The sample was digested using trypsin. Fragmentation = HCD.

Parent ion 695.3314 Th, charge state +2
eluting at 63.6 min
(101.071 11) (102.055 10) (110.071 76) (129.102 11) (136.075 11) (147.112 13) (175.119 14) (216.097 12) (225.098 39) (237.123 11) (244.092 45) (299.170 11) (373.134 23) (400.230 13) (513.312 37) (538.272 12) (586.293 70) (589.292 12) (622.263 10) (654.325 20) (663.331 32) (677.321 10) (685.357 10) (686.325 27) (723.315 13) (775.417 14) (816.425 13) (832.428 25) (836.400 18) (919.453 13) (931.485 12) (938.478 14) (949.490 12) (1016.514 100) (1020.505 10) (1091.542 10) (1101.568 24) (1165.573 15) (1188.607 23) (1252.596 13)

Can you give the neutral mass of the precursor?
1388.648 Da, calculated as (m/z − 1.00728) × 2.

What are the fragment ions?
immonium Q at 101.071; immonium H at 110.071; y1 at 175.119; b2 at 225.098; y3 at 400.230; y4 at 513.312; precursor-CH4SO²⁺ at 663.331; precursor-H2O²⁺ at 686.325; y6 at 775.417; y7 at 832.428; y8 at 931.485; y10-CH4SO at 1101.568; y10 at 1165.573; y11-CH4SO at 1188.607; y11 at 1252.596

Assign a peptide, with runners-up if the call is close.
HSSM[Oxidation]VGFDLPQR
Confidence in the match: 99%
Could also be: none close

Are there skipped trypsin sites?
The peptide contains none.